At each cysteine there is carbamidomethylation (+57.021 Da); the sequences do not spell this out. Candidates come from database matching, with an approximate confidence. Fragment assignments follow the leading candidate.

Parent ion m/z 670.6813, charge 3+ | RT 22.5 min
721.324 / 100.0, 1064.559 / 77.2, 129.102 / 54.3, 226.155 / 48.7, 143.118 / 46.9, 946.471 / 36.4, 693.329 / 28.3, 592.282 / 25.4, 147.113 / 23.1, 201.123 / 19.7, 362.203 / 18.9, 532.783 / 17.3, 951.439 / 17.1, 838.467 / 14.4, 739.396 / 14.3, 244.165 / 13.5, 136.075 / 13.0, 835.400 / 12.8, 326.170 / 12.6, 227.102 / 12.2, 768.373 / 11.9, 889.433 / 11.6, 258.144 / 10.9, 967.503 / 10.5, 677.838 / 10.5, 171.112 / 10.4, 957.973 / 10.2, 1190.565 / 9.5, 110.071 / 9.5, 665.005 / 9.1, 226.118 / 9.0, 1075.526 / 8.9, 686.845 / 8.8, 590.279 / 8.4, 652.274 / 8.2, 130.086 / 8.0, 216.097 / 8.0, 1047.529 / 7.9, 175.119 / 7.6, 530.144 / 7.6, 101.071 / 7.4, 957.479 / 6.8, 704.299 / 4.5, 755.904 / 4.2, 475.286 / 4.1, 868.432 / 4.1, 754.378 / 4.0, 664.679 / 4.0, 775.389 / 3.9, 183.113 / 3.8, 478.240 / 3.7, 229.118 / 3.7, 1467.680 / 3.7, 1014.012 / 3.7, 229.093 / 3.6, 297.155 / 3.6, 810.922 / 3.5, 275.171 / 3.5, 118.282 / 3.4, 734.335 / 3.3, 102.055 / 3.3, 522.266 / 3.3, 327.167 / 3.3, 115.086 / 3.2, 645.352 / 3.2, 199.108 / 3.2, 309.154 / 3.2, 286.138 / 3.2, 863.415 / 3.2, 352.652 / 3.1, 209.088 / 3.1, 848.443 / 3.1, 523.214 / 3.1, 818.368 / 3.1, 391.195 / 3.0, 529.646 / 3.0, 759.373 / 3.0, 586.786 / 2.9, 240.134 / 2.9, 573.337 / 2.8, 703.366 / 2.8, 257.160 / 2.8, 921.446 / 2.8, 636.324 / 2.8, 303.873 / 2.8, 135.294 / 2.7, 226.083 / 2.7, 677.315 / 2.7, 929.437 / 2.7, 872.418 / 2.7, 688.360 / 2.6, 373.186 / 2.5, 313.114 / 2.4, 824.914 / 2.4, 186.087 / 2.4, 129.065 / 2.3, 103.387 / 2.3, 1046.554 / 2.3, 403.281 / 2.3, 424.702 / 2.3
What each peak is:
147.113 → y1
275.171 → y2
362.203 → y3
475.286 → y4
739.396 → y6
838.467 → y7
967.503 → y8
1064.559 → y9
532.783 → y9^2
645.352 → y11^2
478.240 → b4
592.282 → b5
721.324 → b6
818.368 → b7
946.471 → b8
522.266 → b9^2
586.786 → b10^2
636.324 → b11^2
686.845 → b12^2
768.373 → b13^2
824.914 → b14^2
868.432 → b15^2
129.102 → y1-18
130.086 → y1-17
257.160 → y2-18
258.144 → y2-17
1046.554 → y9-18
1047.529 → y9-17
704.299 → b6-17
352.652 → b6-17^2
929.437 → b8-17
677.838 → b12-18^2
759.373 → b13-18^2
693.329 → a6
664.679 → p-18^3
665.005 → p-17^3
183.113 → internal-VT-18
199.108 → internal-EP-28
201.123 → internal-VT
216.097 → internal-SQ
226.155 → internal-PK
227.102 → internal-EP
229.118 → internal-EV
326.170 → internal-PEV
590.279 → internal-PEVTY
703.366 → internal-PEVTYI
101.071 → Imm-Q
102.055 → Imm-E
136.075 → Imm-Y
ID: RASYNEPKPEVTYISQK
Match probability: 0.99
Modified residues: none
Molecular formula: C89H140N24O29
Calculated monoisotopic mass: 2009.0218 Da
Backbone bonds with an ion: 13 of 16
Taxon: Homo sapiens
Residues whose order the peaks leave open: R1-Y4

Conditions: Species of origin: Homo sapiens. Sample details: material: right atrium biopsy; clinical group: mitral valve regurgitation; fraction: 6. Protein digestion was performed with trypsin. Instrument: Q Exactive (fragmentation by HCD).